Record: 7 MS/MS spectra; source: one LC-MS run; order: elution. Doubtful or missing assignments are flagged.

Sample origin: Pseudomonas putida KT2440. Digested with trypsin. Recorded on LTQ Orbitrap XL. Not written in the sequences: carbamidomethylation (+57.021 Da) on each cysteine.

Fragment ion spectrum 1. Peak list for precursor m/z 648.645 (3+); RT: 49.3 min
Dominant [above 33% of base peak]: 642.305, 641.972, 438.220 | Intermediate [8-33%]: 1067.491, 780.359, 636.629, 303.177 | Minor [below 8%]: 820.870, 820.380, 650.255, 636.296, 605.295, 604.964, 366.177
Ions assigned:
y(7)++: 438.22
parent-NH3+++: 642.31
parent-H2O+++: 641.97
y(2): 303.18
b(9): 1067.49
y(13)-NH3++: 780.36
y(15)+++ isotope: 605.30
b(3): 366.18
b(14)++: 820.38
y(15)+++: 604.96
Plausible peptides:
1. EVHPDRFADASEREQR via the M+2 peak - 0.60
2. anything else - 0.40

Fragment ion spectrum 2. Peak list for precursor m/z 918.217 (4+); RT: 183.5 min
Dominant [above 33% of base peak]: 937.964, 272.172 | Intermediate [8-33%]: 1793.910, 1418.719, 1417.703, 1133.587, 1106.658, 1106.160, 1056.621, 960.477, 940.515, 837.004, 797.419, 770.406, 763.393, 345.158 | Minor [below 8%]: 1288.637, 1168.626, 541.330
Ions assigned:
y(2): 272.17
y(9): 940.52
y(16): 1793.91
y(7): 770.41
y(13): 1418.72
y(11): 1168.63
Plausible peptides:
1. AYN(deam)FEEAANLLASLPAAKFVESYDIAVNLGVDPR via the M+1 peak - 0.25
2. AYNFEEAAN(deam)LLASLPAAKFVESYDIAVNLGVDPR via the M+1 peak - 0.25
3. AYNFEEAANLLASLPAAKFVESYDIAVNLGVDPR via the M+2 peak - 0.05
4. anything else - 0.45

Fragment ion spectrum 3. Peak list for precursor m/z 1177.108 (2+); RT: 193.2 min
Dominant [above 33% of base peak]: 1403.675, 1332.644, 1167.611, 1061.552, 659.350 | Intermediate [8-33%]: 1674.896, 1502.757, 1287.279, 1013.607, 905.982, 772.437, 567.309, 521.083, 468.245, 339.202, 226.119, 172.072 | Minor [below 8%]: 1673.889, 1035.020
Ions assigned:
y(5): 659.35
y(13): 1403.68
y(12): 1332.64
int. PQ: 226.12
int. PQIE: 468.25
int. IPQ: 339.20
y(14): 1502.76
y(6): 772.44
b(2): 172.07
y(19)++: 1035.02
Plausible peptides:
1. NGIPQIEVVAN(deam)GVSSDIPWTQK - 0.75
2. anything else - 0.25

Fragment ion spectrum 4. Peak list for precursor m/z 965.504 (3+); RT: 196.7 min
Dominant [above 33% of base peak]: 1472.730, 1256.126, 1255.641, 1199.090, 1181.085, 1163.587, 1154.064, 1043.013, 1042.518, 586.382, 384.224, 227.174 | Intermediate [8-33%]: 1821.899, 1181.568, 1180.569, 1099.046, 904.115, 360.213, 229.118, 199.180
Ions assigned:
y(21)++: 1199.09
y(20)++: 1163.59
y(18)++ isotope: 1043.01
y(22)++: 1255.64
b(4): 384.22
y(18)++: 1042.52
y(19)++: 1099.05
Plausible peptides:
1. LAAQLAELEAMKSSGELQKEIEFETK via the M+1 peak - 0.40
2. LAAQLAELEAMKGSSELQKEIEFETK via the M+1 peak - 0.15
3. anything else - 0.45

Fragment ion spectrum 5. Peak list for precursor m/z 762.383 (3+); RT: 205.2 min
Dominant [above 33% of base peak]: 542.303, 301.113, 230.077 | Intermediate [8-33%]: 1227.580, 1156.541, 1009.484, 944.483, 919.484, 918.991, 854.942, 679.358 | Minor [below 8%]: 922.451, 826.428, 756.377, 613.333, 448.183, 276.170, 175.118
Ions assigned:
y(6): 542.30
b(2): 230.08
y(17)++: 854.94
y(12): 1227.58
y(10): 1009.48
y(7): 679.36
y(11): 1156.54
parent-H2O+++: 756.38
y(9): 922.45
y(16)++: 826.43
y(1): 175.12
Plausible peptides:
1. NDVFTGPTLIAFSNEHPGAAAR - 0.90
Modified residues: none | Calculated monoisotopic mass: 2284.1236 Da | Share of listed intensity explained: 68% | Bond coverage: 10 of 21 | Source protein: Large ribosomal subunit protein uL10 (rplJ, A0A9X8HI60) | Protein positions: 73-94 | Protein's organism: Pseudomonas putida | Peptide ends: one end was not made by the enzyme

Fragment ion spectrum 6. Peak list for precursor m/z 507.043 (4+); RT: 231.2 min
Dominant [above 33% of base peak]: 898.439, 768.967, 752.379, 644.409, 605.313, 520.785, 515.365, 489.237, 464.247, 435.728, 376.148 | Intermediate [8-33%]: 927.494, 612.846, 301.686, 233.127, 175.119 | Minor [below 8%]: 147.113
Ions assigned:
y(8)++: 464.25
y(9)++: 520.79
y(11)++: 612.85
y(1): 175.12
y(8): 927.49
Plausible peptides:
1. VPYKGALAAIIHQLM(ox)GGLR via the M+1 peak - 0.60
2. anything else - 0.40

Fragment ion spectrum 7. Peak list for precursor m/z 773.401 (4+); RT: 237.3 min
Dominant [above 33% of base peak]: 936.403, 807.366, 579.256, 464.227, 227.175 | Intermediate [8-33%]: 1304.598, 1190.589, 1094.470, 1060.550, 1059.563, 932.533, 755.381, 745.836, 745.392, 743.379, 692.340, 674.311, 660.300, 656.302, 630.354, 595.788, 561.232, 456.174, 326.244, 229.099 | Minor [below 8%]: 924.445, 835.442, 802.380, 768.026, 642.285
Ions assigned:
b(2): 227.18
y(5): 579.26
y(7): 807.37
y(4): 464.23
y(8): 936.40
y(6): 692.34
int. PMINEA: 656.30
y(10): 1094.47
b(3): 326.24
int. PM: 229.10
y(17)++: 924.45
Plausible peptides:
1. ILVPMINEAIFVRQEGLASAEDIDTGMR via the M+2 peak - 0.85
2. anything else - 0.15
Modified residues: none | Calculated monoisotopic mass: 3087.5733 Da | Share of listed intensity explained: 62% | Bond coverage: 9 of 27 | Source protein: 3-hydroxybutyryl-CoA dehydrogenase (hbd, Q88GG9) | Protein positions: 192-219 | Protein's organism: Pseudomonas putida